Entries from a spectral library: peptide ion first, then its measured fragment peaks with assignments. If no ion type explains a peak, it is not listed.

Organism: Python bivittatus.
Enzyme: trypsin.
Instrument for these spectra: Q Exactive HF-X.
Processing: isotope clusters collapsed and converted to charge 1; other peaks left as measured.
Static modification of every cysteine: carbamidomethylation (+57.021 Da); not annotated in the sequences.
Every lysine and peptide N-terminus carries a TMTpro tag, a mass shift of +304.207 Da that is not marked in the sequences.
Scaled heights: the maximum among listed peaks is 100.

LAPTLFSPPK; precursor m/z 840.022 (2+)
120.081|6 [imm(F)], 181.097|2 [PT-18 internal], 185.092|2 [SP internal], 199.108|2 [PT internal], 294.182|2 [PTL-18 internal], 305.214|21 [intact tag], 312.192|2 [PTL internal], 390.303|19 [a1], 418.298|61 [b1], 451.320|34 [y1]
461.341|6 [a2], 489.335|59 [b2], 548.373|24 [y2], 627.415|3 [y3-18], 645.425|100 [y3], 659.441|2 [a4], 669.427|3 [b4-18], 687.436|12 [b4], 714.446|2 [y4-18], 732.458|28 [y4]
772.525|5 [a5], 782.509|3 [b5-18], 800.521|15 [b5], 879.526|8 [y5], 919.593|4 [a6], 947.589|15 [b6], 992.609|4 [y6], 1006.625|3 [a7], 1016.609|6 [b7-18], 1034.621|17 [b7]
1172.702|2 [y8-18], 1190.711|13 [y8], 1261.750|5 [y9], 1679.045|24 [precursor]
Chance of being right: 99%

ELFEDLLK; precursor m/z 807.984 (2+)
120.081|8 [imm(F)], 305.214|11 [intact tag], 406.262|5 [a1], 434.257|29 [b1], 451.320|34 [y1], 505.229|2 [LFED internal], 519.345|3 [a2], 547.341|16 [b2], 564.404|14 [y2], 666.414|4 [a3]
677.488|20 [y3], 694.409|12 [b3], 792.515|10 [y4], 795.457|1 [a4], 823.452|10 [b4], 921.558|8 [y5], 938.479|44 [b5], 1023.571|3 [a6], 1051.563|24 [b6], 1068.626|10 [y6]
1136.650|2 [a7], 1164.647|18 [b7], 1181.708|7 [y7], 1614.959|100 [precursor]
Chance of being right: 99%